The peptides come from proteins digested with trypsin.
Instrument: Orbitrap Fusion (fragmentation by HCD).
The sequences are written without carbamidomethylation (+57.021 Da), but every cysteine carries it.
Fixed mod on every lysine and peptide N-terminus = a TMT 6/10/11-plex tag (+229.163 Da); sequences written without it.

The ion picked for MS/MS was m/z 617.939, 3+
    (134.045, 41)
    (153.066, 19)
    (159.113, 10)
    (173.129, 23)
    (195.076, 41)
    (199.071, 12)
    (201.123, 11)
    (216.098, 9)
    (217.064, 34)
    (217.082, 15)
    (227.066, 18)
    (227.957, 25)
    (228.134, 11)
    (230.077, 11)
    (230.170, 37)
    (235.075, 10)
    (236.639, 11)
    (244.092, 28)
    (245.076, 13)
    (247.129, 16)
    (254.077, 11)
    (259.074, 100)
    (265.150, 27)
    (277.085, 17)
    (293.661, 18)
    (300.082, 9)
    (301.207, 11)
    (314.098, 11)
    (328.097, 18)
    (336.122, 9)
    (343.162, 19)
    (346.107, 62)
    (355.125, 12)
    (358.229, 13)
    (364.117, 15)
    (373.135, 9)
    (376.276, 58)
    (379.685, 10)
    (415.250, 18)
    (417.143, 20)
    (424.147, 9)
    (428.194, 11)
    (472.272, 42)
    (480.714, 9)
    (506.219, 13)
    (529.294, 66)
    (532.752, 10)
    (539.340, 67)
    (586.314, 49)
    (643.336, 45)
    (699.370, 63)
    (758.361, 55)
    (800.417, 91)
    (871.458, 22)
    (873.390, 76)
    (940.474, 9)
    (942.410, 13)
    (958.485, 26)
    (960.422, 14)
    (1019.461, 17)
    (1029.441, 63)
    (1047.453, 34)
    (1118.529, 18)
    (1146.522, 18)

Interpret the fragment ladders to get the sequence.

Precursor neutral mass is 1850.795 Da (m/z 617.939, charge state 3+).

Reading the b ions from the N-terminus, with a proton (1.007) as the start:
b1 301.207: +300.200 = A with the terminal +229.16
b2 358.229: +57.022 = G
b3 415.250: +57.021 = G
b4 472.272: +57.022 = G
b5 529.294: +57.022 = G
b6 586.314: +57.020 = G
b7 643.336: +57.022 = G
b8 758.361: +115.025 = D
b9 873.390: +115.029 = D
b10 960.422: +87.032 = S
b11 1047.453: +87.031 = S
b12 1146.522: +99.069 = V
Step from the last b ion to MH+ less water: 687.27 = a gap, left open

Together the steps give AGGGGGGDDSSV[gap 687.27], with each open stretch written as its mass.

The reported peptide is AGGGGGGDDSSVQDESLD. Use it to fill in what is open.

QDESLD weighs 687.271, for the gap of 687.27.
Peptide mass: 1850.797 Da (calculated).

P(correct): 0.99
Ions assigned:
| m/z | ion |
|---|---|
| 134.045 | y1 |
| 247.129 | y2 |
| 301.207 | b1 |
| 358.229 | b2 |
| 415.250 | b3 |
| 472.272 | b4 |
| 529.294 | b5 |
| 586.314 | b6 |
| 643.336 | b7 |
| 758.361 | b8 |
| 873.390 | b9 |
| 960.422 | b10 |
| 1047.453 | b11 |
| 1146.522 | b12 |
| 942.410 | b10-H2O |
| 1029.441 | b11-H2O |
| 1019.461 | a11 |
| 1118.529 | a12 |
| 230.077 | int GGD |
| 343.162 | int VQD |
| 355.125 | int QDE-H2O |
| 373.135 | int QDE |
| 230.170 | whole tag |